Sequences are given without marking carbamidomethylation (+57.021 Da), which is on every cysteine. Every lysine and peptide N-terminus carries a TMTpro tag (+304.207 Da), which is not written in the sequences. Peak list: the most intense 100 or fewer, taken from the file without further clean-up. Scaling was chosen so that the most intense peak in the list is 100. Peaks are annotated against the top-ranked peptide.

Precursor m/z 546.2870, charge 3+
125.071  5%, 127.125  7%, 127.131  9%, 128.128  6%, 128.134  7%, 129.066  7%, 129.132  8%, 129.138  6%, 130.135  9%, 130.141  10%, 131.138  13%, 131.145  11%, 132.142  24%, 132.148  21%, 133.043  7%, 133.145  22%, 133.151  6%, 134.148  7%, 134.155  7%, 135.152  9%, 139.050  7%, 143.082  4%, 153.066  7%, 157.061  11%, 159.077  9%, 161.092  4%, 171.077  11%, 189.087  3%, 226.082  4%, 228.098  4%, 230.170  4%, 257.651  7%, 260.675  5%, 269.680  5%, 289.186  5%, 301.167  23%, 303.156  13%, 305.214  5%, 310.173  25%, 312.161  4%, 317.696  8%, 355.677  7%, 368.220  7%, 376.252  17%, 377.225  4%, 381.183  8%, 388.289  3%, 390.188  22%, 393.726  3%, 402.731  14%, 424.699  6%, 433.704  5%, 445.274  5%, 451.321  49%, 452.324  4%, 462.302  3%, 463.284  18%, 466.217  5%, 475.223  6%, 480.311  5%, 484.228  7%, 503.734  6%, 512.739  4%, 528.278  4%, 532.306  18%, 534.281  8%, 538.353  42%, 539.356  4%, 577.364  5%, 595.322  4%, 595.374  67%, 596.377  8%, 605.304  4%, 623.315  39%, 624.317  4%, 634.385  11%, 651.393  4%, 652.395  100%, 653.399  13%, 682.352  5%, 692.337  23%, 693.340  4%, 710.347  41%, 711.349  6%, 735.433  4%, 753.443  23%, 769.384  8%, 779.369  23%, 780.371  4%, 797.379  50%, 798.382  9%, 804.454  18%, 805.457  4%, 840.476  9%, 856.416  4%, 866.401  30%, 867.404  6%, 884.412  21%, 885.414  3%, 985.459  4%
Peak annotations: tag reporter = 127.125, tag reporter = 127.131, tag reporter = 128.128, tag reporter = 128.134, tag reporter = 129.132, tag reporter = 129.138, tag reporter = 130.135, tag reporter = 130.141, tag reporter = 131.138, tag reporter = 131.145, tag reporter = 132.142, tag reporter = 132.148, imm C(cam) = 133.043, tag reporter = 133.145, tag reporter = 133.151, tag reporter = 134.148, tag reporter = 134.155, tag reporter = 135.152, internal TG = 159.077, internal ST-CO = 161.092, internal ST-H2O = 171.077, internal ST = 189.087, y2-H2O^2+ = 260.675, y2^2+ = 269.680, y3-H2O^2+ = 289.186, cleaved tag = 305.214, y4-H2O^2+ = 317.696, y5-H2O^2+ = 368.220, b1 = 376.252, y5^2+ = 377.225, b2-H2O = 445.274, y1 = 451.321, y1 iso1 = 452.324, b2 = 463.284, y2 = 538.353, y2 iso1 = 539.356, y3-H2O = 577.364, a3 = 595.322, y3 = 595.374, y3 iso1 = 596.377, b3-H2O = 605.304, b3 = 623.315, b3 iso1 = 624.317, y4-H2O = 634.385, y4 = 652.395, y4 iso1 = 653.399, a4 = 682.352, b4-H2O = 692.337, b4-H2O iso1 = 693.340, b4 = 710.347, b4 iso1 = 711.349, y5-H2O = 735.433, y5 = 753.443, a5 = 769.384, b5-H2O = 779.369, b5-H2O iso1 = 780.371, b5 = 797.379, b5 iso1 = 798.382, y6 = 840.476, a6 = 856.416, b6-H2O = 866.401, b6-H2O iso1 = 867.404, b6 = 884.412, b6 iso1 = 885.414, b7 = 985.459
Peptide matches:
#1 ASCSSSTGGSK | firm
Modified residues: only the fixed ones | Theoretical neutral mass: 1635.8383 Da | Error: +0.5 ppm | Cleavages seen: 10 of 10 | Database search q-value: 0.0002 | Source protein: Glycogen [starch] synthase, muscle (Gys1, Q9Z1E4) | Taxon: Mus musculus

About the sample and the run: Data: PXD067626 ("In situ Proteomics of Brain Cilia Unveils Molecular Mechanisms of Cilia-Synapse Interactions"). Species of origin: Mus musculus. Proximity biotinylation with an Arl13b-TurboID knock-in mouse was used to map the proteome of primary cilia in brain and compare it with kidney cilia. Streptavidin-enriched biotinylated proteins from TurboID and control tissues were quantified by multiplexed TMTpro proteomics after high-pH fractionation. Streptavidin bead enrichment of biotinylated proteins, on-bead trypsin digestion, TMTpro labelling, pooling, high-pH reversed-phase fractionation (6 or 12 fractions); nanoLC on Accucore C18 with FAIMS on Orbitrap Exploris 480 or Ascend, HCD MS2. Conditions of this sample: extract: streptavidin-enriched biotinylated proteins; fraction: fraction 6. Peptides were generated by digestion with trypsin. Peptide fragmentation: HCD.